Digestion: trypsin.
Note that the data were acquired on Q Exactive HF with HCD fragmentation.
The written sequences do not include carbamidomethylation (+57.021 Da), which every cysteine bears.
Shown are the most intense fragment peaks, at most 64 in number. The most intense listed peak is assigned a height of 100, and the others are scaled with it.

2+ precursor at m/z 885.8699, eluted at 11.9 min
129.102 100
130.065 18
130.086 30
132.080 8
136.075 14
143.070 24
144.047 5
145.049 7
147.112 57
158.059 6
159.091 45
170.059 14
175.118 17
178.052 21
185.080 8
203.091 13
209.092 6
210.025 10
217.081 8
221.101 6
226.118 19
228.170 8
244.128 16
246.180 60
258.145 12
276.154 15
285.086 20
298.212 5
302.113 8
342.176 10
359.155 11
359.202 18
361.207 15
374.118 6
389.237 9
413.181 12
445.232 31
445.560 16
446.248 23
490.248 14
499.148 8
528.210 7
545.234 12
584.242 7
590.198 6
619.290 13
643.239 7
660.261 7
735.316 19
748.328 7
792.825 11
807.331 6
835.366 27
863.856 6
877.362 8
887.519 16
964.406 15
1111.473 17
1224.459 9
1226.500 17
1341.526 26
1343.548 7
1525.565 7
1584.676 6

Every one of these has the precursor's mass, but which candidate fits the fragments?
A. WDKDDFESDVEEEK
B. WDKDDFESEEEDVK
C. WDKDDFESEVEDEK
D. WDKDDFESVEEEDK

B; WDKDDFESEEEDVK.

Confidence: confident
Ions assigned:
y1-18 129.102
y1-17 130.086
y1 147.112
immonium W 159.091
internal-ES 217.081
y2-18 228.170
internal-DK 244.128
y2 246.180
b2 302.113
internal-DKD 359.155
y3 361.207
internal-EED 374.118
b3-17 413.181
y4 490.248
b4-17 528.210
b4 545.234
y5 619.290
b5-17 643.239
b5 660.261
y12^2 735.316
y6 748.328
y13^2 792.825
b6 807.331
y7 835.366
prec-17^2 877.362
y8 964.406
y9 1111.473
y10 1226.500
y11 1341.526
b12 1525.565